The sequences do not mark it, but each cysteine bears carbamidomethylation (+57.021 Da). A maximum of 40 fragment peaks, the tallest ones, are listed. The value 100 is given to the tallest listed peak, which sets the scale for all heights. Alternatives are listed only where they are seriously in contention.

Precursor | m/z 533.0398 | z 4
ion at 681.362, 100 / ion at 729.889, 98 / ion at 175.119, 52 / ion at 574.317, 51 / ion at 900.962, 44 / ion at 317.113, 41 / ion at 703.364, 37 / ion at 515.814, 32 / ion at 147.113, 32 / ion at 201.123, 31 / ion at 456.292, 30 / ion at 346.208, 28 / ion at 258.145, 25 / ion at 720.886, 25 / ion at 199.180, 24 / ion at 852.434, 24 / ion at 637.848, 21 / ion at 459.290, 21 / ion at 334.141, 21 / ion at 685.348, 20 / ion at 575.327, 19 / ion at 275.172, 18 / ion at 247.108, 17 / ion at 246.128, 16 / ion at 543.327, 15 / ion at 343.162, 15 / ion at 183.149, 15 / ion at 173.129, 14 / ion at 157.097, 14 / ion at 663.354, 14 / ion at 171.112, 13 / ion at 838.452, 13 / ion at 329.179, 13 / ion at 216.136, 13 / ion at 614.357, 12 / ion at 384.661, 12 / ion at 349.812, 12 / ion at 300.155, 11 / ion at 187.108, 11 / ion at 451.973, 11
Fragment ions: 175.119 (y1), 456.292 (y4), 543.327 (y5), 614.357 (y6), 515.814 (y9++), 637.848 (y11++), 681.362 (y12++), 729.889 (y13++), 852.434 (y16++), 900.962 (y17++), 201.123 (b2), 720.886 (y13-H2O++), 173.129 (a2), 216.136 (int. SK), 343.162 (int. PSSA)
Candidates: {"ISKPSSAPSEDRIFASPLAR": "99%"}
Calculated monoisotopic mass: 2128.1277 Da
Share of listed intensity explained: 51%
Precursor neutral mass: 2128.130 Da
Residues the ladder does not order: I1-S2, S5-A7, E10-D11, R12-F14, P17-A19

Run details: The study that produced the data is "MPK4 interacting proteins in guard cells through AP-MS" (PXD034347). The sample derives from Arabidopsis thaliana. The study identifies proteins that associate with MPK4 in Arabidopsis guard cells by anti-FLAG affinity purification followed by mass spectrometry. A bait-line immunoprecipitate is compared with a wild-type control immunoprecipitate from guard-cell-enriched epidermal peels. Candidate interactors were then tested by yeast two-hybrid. Sample details: treatment: bait: anti-FLAG immunoprecipitation; extract: anti-FLAG immunoprecipitate. Proteins were proteolysed with trypsin. Instrument = Q Exactive; fragmentation = HCD.